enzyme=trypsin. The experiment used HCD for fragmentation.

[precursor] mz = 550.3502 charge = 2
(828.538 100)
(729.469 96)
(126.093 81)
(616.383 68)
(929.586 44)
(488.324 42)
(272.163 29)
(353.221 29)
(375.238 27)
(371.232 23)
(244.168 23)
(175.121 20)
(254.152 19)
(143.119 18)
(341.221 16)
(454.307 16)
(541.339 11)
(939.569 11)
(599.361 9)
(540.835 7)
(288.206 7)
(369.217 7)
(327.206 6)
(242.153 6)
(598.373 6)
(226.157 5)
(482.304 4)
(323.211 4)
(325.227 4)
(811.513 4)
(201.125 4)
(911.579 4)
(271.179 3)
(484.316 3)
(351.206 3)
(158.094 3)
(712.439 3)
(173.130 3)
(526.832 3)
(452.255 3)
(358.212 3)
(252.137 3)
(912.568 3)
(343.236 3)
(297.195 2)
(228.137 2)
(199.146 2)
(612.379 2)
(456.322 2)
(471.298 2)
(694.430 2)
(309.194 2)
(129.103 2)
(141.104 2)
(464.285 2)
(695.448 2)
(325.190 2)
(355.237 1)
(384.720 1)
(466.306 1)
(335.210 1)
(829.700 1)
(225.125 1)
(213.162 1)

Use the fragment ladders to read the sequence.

Neutral mass 1098.686 Da (precursor m/z 550.3502, 2+).

With water plus a proton (19.018) as the starting point, the y ladder from the C-terminus reads:
y1 175.121: +156.103 = R
y2 288.206: +113.085 = L/I
y3 375.238: +87.032 = S
y4 488.324: +113.086 = L/I
y5 616.383: +128.059 = Q
y6 729.469: +113.086 = L/I
y7 828.538: +99.069 = V
y8 929.586: +101.048 = T
Delta mass, final y ion to intact peptide (MH+): 170.11 = a gap, perhaps A + V, or G + L/I

b ladder, read from the N-terminal end, beginning with a proton (1.007):
b(n) 272.163: +271.156 = an unassigned stretch
b(n) 371.232: +99.069 = V
b(n) 484.316: +113.084 = L/I
b(n) 612.379: +128.063 = Q

So far the sequence reads <170.11>TVLQLSLR, with masses in place of the unread parts. Leu and Ile weigh the same, so both are written L.

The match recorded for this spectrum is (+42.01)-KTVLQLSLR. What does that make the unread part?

Gap 170.11 -> (+42.01)-K (170.106)
Calculated mass 1098.676 Da; observed 1098.686 Da.

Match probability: 0.98
Matched peaks:
175.121 y1
288.206 y2
375.238 y3
488.324 y4
616.383 y5
729.469 y6
828.538 y7
929.586 y8
272.163 b2
371.232 b3
484.316 b4
612.379 b5
158.094 y1-NH3
271.179 y2-NH3
358.212 y3-NH3
471.298 y4-NH3
598.373 y5-H2O
599.361 y5-NH3
712.439 y6-NH3
811.513 y7-NH3
911.579 y8-H2O
912.568 y8-NH3
254.152 b2-H2O
353.221 b3-H2O
466.306 b4-H2O
143.119 a1
244.168 a2
343.236 a3
456.322 a4
173.130 internal-TV-CO
201.125 internal-TV
213.162 internal-VL
242.153 internal-LQ
341.221 internal-VLQ
355.237 internal-LQL
454.307 internal-VLQL